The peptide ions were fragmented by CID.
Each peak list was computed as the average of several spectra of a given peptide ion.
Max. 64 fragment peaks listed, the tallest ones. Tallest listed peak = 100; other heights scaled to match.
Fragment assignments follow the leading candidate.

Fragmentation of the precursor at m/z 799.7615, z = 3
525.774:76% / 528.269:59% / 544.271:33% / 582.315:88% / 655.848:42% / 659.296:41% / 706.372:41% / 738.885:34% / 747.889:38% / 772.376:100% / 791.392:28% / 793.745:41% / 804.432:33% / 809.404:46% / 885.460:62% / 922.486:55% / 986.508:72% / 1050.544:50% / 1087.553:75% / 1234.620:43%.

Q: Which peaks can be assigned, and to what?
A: 525.774 b11++; 528.269 b6; 544.271 y4; 582.315 b12++; 655.848 b13++; 659.296 y5; 706.372 b14++; 747.889 b15-H2O++; 772.376 y6; 791.392 b9-H2O; 793.745 parent-H2O+++; 804.432 b16-H2O++; 809.404 b9; 885.460 y7; 922.486 b10; 986.508 y8; 1050.544 b11; 1087.553 y9; 1234.620 y10

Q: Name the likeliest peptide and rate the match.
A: KPSSGAPPSLQLFTTIIDSFYK
Probability correct: 99%
Other possibilities: -

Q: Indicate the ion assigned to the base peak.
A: m/z: 772.376 | Ion: y6 | Description: the last 6 residues (IDSFYK), charge 1+

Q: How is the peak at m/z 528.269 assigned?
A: It is b6 at m/z 528.269: the first 6 residues (KPSSGA), charge 1+.

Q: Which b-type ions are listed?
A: b6, b9, b10, b11, b12, b13 and b14.